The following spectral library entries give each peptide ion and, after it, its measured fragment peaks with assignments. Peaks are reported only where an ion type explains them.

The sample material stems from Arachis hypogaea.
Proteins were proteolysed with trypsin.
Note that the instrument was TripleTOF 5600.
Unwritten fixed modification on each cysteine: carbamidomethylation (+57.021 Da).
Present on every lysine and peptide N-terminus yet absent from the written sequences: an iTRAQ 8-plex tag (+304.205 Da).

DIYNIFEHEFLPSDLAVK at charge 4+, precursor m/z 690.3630
110.072 Th, 309 "immonium H"
136.075 Th, 96 "immonium Y"
249.096 Th, 69 "int EH-H2O"
267.107 Th, 145 "int EH"
282.109 Th, 149 "int PSD-H2O"
300.118 Th, 275 "int PSD"
414.174 Th, 86 "int FEH"
420.236 Th, 456 "b1"
451.315 Th, 999 "y1"
533.322 Th, 240 "b2"
550.385 Th, 554 "y2"
621.415 Th, 176 "y3"
696.391 Th, 85 "b3"
810.417 Th, 468 "b4"
923.522 Th, 225 "b5"
1012.996 Th, 97 "b14 2+"
1070.587 Th, 147 "b6"
1199.631 Th, 191 "b7"
1336.678 Th, 280 "b8"
1465.718 Th, 767 "b9"
1584.795 Th, 101 "a10"
1612.785 Th, 568 "b10"
1725.860 Th, 329 "b11"
Conf.: 99%

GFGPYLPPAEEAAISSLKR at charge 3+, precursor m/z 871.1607
175.117 Th, 242 "y1"
266.151 Th, 228 "int PPA"
298.138 Th, 262 "int PAE"
305.209 Th, 269 "intact tag"
362.233 Th, 490 "b1"
481.301 Th, 437 "a2"
509.304 Th, 699 "b2"
524.237 Th, 404 "int PPAEE"
566.322 Th, 499 "b3"
826.430 Th, 999 "b5"
939.523 Th, 776 "b6"
1007.647 Th, 401 "y6"
1149.706 Th, 309 "y8"
1407.792 Th, 254 "y10"
1672.954 Th, 500 "y13"
Conf.: 99%

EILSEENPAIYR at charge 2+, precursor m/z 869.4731
175.118 Th, 390 "y1"
305.213 Th, 341 "intact tag"
406.256 Th, 317 "a1"
434.253 Th, 999 "b1"
519.342 Th, 207 "a2"
547.330 Th, 291 "b2"
619.352 Th, 392 "y5"
862.437 Th, 241 "y7"
876.510 Th, 272 "b5"
1119.574 Th, 267 "b7"
1191.604 Th, 316 "y10"
1287.691 Th, 193 "b9"
1304.702 Th, 243 "y11"
Conf.: 99%